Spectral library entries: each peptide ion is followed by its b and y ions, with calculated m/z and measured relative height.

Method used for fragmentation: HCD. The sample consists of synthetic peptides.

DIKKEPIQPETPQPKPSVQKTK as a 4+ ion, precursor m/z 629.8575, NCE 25
peak_mz: 229.118, rel_int: 91, assignment: b2
peak_mz: 476.777, rel_int: 227, assignment: b8²⁺
peak_mz: 522.295, rel_int: 182, assignment: y14³⁺
peak_mz: 619.367, rel_int: 91, assignment: y11²⁺
peak_mz: 640.348, rel_int: 91, assignment: b11²⁺
peak_mz: 669.891, rel_int: 91, assignment: y12²⁺
peak_mz: 720.739, rel_int: 91, assignment: y19³⁺
peak_mz: 752.904, rel_int: 182, assignment: b13²⁺
peak_mz: 763.437, rel_int: 227, assignment: y20³⁺
peak_mz: 782.938, rel_int: 999, assignment: y14²⁺
peak_mz: 787.467, rel_int: 272, assignment: y7
peak_mz: 846.968, rel_int: 45, assignment: y15²⁺
peak_mz: 952.546, rel_int: 91, assignment: b8

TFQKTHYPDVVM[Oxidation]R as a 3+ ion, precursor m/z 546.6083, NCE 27
peak_mz: 175.119, rel_int: 59, assignment: y1
peak_mz: 249.123, rel_int: 279, assignment: b2
peak_mz: 366.689, rel_int: 896, assignment: y6²⁺
peak_mz: 372.195, rel_int: 191, assignment: b6²⁺
peak_mz: 377.182, rel_int: 44, assignment: b3
peak_mz: 421.223, rel_int: 59, assignment: y3
peak_mz: 448.221, rel_int: 191, assignment: y7²⁺
peak_mz: 453.727, rel_int: 397, assignment: b7²⁺
peak_mz: 505.277, rel_int: 15, assignment: b4
peak_mz: 516.750, rel_int: 29, assignment: y8²⁺
peak_mz: 520.291, rel_int: 162, assignment: y4
peak_mz: 559.767, rel_int: 73, assignment: b9²⁺
peak_mz: 567.274, rel_int: 118, assignment: y9²⁺
peak_mz: 606.325, rel_int: 29, assignment: b5
peak_mz: 631.322, rel_int: 279, assignment: y10²⁺
peak_mz: 635.318, rel_int: 132, assignment: y5
peak_mz: 658.835, rel_int: 29, assignment: b11²⁺
peak_mz: 695.351, rel_int: 500, assignment: y11²⁺
peak_mz: 732.371, rel_int: 999, assignment: y6
peak_mz: 743.383, rel_int: 309, assignment: b6
peak_mz: 768.885, rel_int: 73, assignment: y12²⁺
peak_mz: 895.434, rel_int: 88, assignment: y7
peak_mz: 906.447, rel_int: 250, assignment: b7
peak_mz: 1133.541, rel_int: 29, assignment: y9

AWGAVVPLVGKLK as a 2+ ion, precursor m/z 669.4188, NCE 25
peak_mz: 147.113, rel_int: 30, assignment: y1
peak_mz: 258.124, rel_int: 460, assignment: b2
peak_mz: 260.197, rel_int: 30, assignment: y2
peak_mz: 315.145, rel_int: 280, assignment: b3
peak_mz: 386.182, rel_int: 310, assignment: b4
peak_mz: 445.313, rel_int: 80, assignment: y4
peak_mz: 485.251, rel_int: 370, assignment: b5
peak_mz: 512.350, rel_int: 50, assignment: y10²⁺
peak_mz: 540.861, rel_int: 300, assignment: y11²⁺
peak_mz: 544.382, rel_int: 30, assignment: y5
peak_mz: 584.319, rel_int: 300, assignment: b6
peak_mz: 633.900, rel_int: 170, assignment: y12²⁺
peak_mz: 754.519, rel_int: 999, assignment: y7
peak_mz: 853.587, rel_int: 669, assignment: y8
peak_mz: 893.524, rel_int: 20, assignment: b9
peak_mz: 952.655, rel_int: 470, assignment: y9
peak_mz: 1023.693, rel_int: 100, assignment: y10
peak_mz: 1080.714, rel_int: 779, assignment: y11
peak_mz: 1191.725, rel_int: 20, assignment: b12

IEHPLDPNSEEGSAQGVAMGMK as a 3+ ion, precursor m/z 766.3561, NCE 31
peak_mz: 147.113, rel_int: 500, assignment: y1
peak_mz: 243.134, rel_int: 136, assignment: b2
peak_mz: 335.175, rel_int: 363, assignment: y3
peak_mz: 380.193, rel_int: 363, assignment: b3
peak_mz: 466.215, rel_int: 227, assignment: y4
peak_mz: 502.246, rel_int: 91, assignment: b9²⁺
peak_mz: 537.252, rel_int: 500, assignment: y5
peak_mz: 590.330, rel_int: 91, assignment: b5
peak_mz: 631.288, rel_int: 91, assignment: b11²⁺
peak_mz: 636.321, rel_int: 182, assignment: y6
peak_mz: 659.799, rel_int: 91, assignment: b12²⁺
peak_mz: 693.342, rel_int: 999, assignment: y7
peak_mz: 705.357, rel_int: 726, assignment: b6
peak_mz: 821.401, rel_int: 318, assignment: y8
peak_mz: 831.374, rel_int: 91, assignment: b16²⁺
peak_mz: 892.438, rel_int: 318, assignment: y9
peak_mz: 916.452, rel_int: 272, assignment: b8
peak_mz: 979.470, rel_int: 272, assignment: y10
peak_mz: 1003.484, rel_int: 182, assignment: b9
peak_mz: 1036.491, rel_int: 454, assignment: y11
peak_mz: 1132.527, rel_int: 227, assignment: b10
peak_mz: 1165.534, rel_int: 227, assignment: y12
peak_mz: 1261.570, rel_int: 136, assignment: b11

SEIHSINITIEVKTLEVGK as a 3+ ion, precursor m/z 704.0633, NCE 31
peak_mz: 147.113, rel_int: 428, assignment: y1
peak_mz: 204.134, rel_int: 904, assignment: y2
peak_mz: 217.082, rel_int: 714, assignment: b2
peak_mz: 303.203, rel_int: 619, assignment: y3
peak_mz: 387.740, rel_int: 190, assignment: y7²⁺
peak_mz: 391.196, rel_int: 143, assignment: b7²⁺
peak_mz: 432.245, rel_int: 285, assignment: y4
peak_mz: 437.274, rel_int: 285, assignment: y8²⁺
peak_mz: 447.738, rel_int: 143, assignment: b8²⁺
peak_mz: 467.225, rel_int: 523, assignment: b4
peak_mz: 498.261, rel_int: 285, assignment: b9²⁺
peak_mz: 501.795, rel_int: 190, assignment: y9²⁺
peak_mz: 545.329, rel_int: 190, assignment: y5
peak_mz: 554.257, rel_int: 333, assignment: b5
peak_mz: 558.337, rel_int: 238, assignment: y10²⁺
peak_mz: 608.861, rel_int: 190, assignment: y11²⁺
peak_mz: 619.325, rel_int: 190, assignment: b11²⁺
peak_mz: 646.377, rel_int: 904, assignment: y6
peak_mz: 667.341, rel_int: 190, assignment: b6
peak_mz: 722.424, rel_int: 238, assignment: y13²⁺
peak_mz: 774.472, rel_int: 999, assignment: y7
peak_mz: 778.967, rel_int: 143, assignment: y14²⁺
peak_mz: 781.384, rel_int: 809, assignment: b7
peak_mz: 783.430, rel_int: 95, assignment: b14²⁺
peak_mz: 822.483, rel_int: 809, assignment: y15²⁺
peak_mz: 873.540, rel_int: 619, assignment: y8
peak_mz: 891.012, rel_int: 666, assignment: y16²⁺
peak_mz: 894.468, rel_int: 761, assignment: b8
peak_mz: 904.494, rel_int: 48, assignment: b16²⁺
peak_mz: 995.516, rel_int: 380, assignment: b9
peak_mz: 1002.583, rel_int: 856, assignment: y9
peak_mz: 1108.600, rel_int: 143, assignment: b10
peak_mz: 1115.667, rel_int: 428, assignment: y10
peak_mz: 1216.715, rel_int: 380, assignment: y11
peak_mz: 1237.642, rel_int: 333, assignment: b11
peak_mz: 1336.711, rel_int: 190, assignment: b12

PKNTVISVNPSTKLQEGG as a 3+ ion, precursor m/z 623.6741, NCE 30
peak_mz: 133.061, rel_int: 200, assignment: y2
peak_mz: 226.155, rel_int: 90, assignment: b2
peak_mz: 262.103, rel_int: 90, assignment: y3
peak_mz: 270.661, rel_int: 20, assignment: b5²⁺
peak_mz: 316.174, rel_int: 30, assignment: y6²⁺
peak_mz: 340.198, rel_int: 40, assignment: b3
peak_mz: 370.719, rel_int: 80, assignment: b7²⁺
peak_mz: 390.162, rel_int: 40, assignment: y4
peak_mz: 420.253, rel_int: 30, assignment: b8²⁺
peak_mz: 441.246, rel_int: 60, assignment: b4
peak_mz: 458.740, rel_int: 899, assignment: y9²⁺
peak_mz: 477.274, rel_int: 170, assignment: b9²⁺
peak_mz: 503.246, rel_int: 50, assignment: y5
peak_mz: 515.762, rel_int: 110, assignment: y10²⁺
peak_mz: 540.314, rel_int: 230, assignment: b5
peak_mz: 631.341, rel_int: 100, assignment: y6
peak_mz: 653.398, rel_int: 280, assignment: b6
peak_mz: 732.389, rel_int: 200, assignment: y7
peak_mz: 740.430, rel_int: 330, assignment: b7
peak_mz: 804.459, rel_int: 70, assignment: b15²⁺
peak_mz: 819.421, rel_int: 240, assignment: y8
peak_mz: 839.499, rel_int: 260, assignment: b8
peak_mz: 868.981, rel_int: 40, assignment: b16²⁺
peak_mz: 916.473, rel_int: 999, assignment: y9
peak_mz: 953.541, rel_int: 220, assignment: b9
peak_mz: 1030.516, rel_int: 140, assignment: y10

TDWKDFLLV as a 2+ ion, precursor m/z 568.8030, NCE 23
peak_mz: 118.086, rel_int: 210, assignment: y1
peak_mz: 217.082, rel_int: 150, assignment: b2
peak_mz: 231.170, rel_int: 340, assignment: y2
peak_mz: 403.161, rel_int: 40, assignment: b3
peak_mz: 453.721, rel_int: 110, assignment: b7²⁺
peak_mz: 510.263, rel_int: 180, assignment: b8²⁺
peak_mz: 734.445, rel_int: 40, assignment: y6
peak_mz: 793.352, rel_int: 100, assignment: b6
peak_mz: 906.436, rel_int: 999, assignment: b7
peak_mz: 920.524, rel_int: 220, assignment: y7
peak_mz: 1019.520, rel_int: 390, assignment: b8

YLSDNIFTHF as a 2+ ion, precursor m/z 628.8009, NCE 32
peak_mz: 277.155, rel_int: 270, assignment: b2
peak_mz: 303.145, rel_int: 509, assignment: y2
peak_mz: 364.187, rel_int: 40, assignment: b3
peak_mz: 404.193, rel_int: 340, assignment: y3
peak_mz: 479.214, rel_int: 10, assignment: b4
peak_mz: 551.261, rel_int: 310, assignment: y4
peak_mz: 593.257, rel_int: 30, assignment: b5
peak_mz: 664.345, rel_int: 80, assignment: y5
peak_mz: 778.388, rel_int: 130, assignment: y6
peak_mz: 893.415, rel_int: 130, assignment: y7
peak_mz: 980.447, rel_int: 999, assignment: y8
peak_mz: 1093.531, rel_int: 120, assignment: y9